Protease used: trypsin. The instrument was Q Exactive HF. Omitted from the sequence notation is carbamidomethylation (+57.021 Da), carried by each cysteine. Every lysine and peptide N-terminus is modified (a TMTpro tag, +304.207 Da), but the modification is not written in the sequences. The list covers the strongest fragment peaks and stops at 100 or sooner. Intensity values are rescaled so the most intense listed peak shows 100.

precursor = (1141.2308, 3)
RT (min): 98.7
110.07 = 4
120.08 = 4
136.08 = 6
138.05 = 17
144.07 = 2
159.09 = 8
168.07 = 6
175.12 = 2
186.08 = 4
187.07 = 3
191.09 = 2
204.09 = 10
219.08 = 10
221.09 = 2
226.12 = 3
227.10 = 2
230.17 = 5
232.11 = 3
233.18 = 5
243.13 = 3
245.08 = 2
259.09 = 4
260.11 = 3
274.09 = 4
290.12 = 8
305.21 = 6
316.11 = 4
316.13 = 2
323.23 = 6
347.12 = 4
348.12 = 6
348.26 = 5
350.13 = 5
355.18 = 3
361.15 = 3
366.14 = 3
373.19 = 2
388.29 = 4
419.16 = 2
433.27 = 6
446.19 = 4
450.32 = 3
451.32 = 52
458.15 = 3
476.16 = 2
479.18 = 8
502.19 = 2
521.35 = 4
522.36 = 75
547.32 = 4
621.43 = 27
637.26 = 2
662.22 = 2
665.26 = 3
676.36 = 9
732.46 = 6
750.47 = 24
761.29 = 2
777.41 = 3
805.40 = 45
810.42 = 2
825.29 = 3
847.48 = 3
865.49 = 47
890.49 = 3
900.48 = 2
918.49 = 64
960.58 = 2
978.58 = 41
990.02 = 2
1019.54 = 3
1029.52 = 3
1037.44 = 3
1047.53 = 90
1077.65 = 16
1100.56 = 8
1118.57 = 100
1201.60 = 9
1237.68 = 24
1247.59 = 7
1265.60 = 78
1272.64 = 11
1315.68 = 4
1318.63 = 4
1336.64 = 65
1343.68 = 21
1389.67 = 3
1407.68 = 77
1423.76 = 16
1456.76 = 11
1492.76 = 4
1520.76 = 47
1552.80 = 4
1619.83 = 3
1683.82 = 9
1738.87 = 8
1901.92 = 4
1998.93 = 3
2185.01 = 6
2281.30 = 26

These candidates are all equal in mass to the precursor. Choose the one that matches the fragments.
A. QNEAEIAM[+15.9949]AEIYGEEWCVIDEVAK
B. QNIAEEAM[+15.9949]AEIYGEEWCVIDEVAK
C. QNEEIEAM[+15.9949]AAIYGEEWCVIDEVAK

Selected: C, QNEEIEAM[+15.9949]AAIYGEEWCVIDEVAK. b and y ions matched to peaks: 20 for A, 19 for B and 26 for C.

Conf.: 99%
Ions assigned: [(1118.57, "b_7"), (1047.53, "b_6"), (1265.60, "b_8"), (1407.68, "b_10"), (522.36, "y_2"), (1336.64, "b_9"), (918.49, "b_5"), (451.32, "y_1"), (1520.76, "b_11"), (865.49, "y_5"), (805.40, "b_4"), (978.58, "y_6"), (621.43, "y_3"), (1237.68, "y_8"), (750.47, "y_4"), (1343.68, "b_10-CH4SO"), (1077.65, "y_7"), (1423.76, "y_9"), (1272.64, "b_9-CH4SO"), (1456.76, "b_11-CH4SO"), (219.08, "int(AM[+15.9949])"), (1683.82, "b_12"), (676.36, "b_3"), (1201.60, "b_8-CH4SO"), (1100.56, "b_7-H2O"), (1738.87, "y_12"), (479.18, "int(YGEE)"), (159.09, "immonium W"), (290.12, "int(AM[+15.9949]A)"), (1247.59, "b_8-H2O"), (433.27, "b_1"), (305.21, "cleaved tag"), (732.46, "y_4-H2O"), (136.08, "immonium Y"), (348.12, "int(EAM[+15.9949])"), (2185.01, "b_16"), (350.13, "int(YGE)"), (1552.80, "y_10"), (1901.92, "y_13"), (446.19, "int(WCV)"), (316.11, "int(GEE)"), (259.09, "int(EE)"), (347.12, "int(WC)"), (1318.63, "b_9-H2O"), (1492.76, "a_11"), (547.32, "b_2"), (260.11, "int(CV)"), (890.49, "a_5"), (1019.54, "a_6"), (232.11, "int(CV-CO)"), (361.15, "int(AM[+15.9949]AA)"), (1998.93, "b_15"), (1029.52, "b_6-H2O"), (187.07, "int(GE)"), (1619.83, "b_12-CH4SO"), (777.41, "a_4"), (1389.67, "b_10-H2O"), (458.15, "int(EWC-H2O)"), (243.13, "int(EI)"), (847.48, "y_5-H2O"), (221.09, "int(YG)"), (191.09, "int(AM[+15.9949]-CO)"), (960.58, "y_6-H2O"), (900.48, "b_5-H2O"), (316.13, "int(EW)"), (245.08, "int(DE)"), (373.19, "int(CVI)"), (476.16, "int(EWC)"), (502.19, "int(GEEW)"), (419.16, "int(EAM[+15.9949]A)")]